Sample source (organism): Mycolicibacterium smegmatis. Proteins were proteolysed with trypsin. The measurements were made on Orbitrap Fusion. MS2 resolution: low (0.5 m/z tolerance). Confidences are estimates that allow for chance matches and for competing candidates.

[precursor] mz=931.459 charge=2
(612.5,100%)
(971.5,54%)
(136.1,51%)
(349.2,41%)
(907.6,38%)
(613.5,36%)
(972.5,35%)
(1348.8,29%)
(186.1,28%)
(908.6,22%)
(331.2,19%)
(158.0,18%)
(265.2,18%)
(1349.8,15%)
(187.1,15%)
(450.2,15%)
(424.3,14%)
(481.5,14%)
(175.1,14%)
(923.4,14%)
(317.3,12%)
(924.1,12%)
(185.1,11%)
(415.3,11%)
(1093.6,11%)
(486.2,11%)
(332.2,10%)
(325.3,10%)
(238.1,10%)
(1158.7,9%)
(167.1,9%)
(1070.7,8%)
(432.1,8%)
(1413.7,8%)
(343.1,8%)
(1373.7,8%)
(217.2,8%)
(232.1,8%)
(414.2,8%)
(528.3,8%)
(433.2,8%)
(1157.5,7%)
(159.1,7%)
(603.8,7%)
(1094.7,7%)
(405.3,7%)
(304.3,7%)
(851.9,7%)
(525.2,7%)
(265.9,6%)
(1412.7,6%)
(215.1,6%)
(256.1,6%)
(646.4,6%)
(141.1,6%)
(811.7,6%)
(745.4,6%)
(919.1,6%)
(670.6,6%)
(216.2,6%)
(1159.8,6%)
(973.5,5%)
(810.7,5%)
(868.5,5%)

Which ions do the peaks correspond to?
175.1 = y1, 232.1 = y2, 331.2 = y3, 612.5 = y6, 971.5 = y9, 486.2 = y9(2+), 1070.7 = y10, 1157.5 = y11, 1412.7 = y14, 186.1 = b2, 349.2 = b3, 450.2 = b4, 215.1 = y2-17, 432.1 = b4-18, 158.0 = a2 or y1-17, 923.4 = precursor-17(2+), 136.1 = immonium Y, 613.5 = y6 isotope, 972.5 = y9 isotope

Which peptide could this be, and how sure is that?
NAYTPSASVPM(+15.99)DPAIVGR (99%)

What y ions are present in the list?
y1, y2, y3, y6, y9, y10, y11 and y14.

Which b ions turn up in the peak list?
b2, b3 and b4.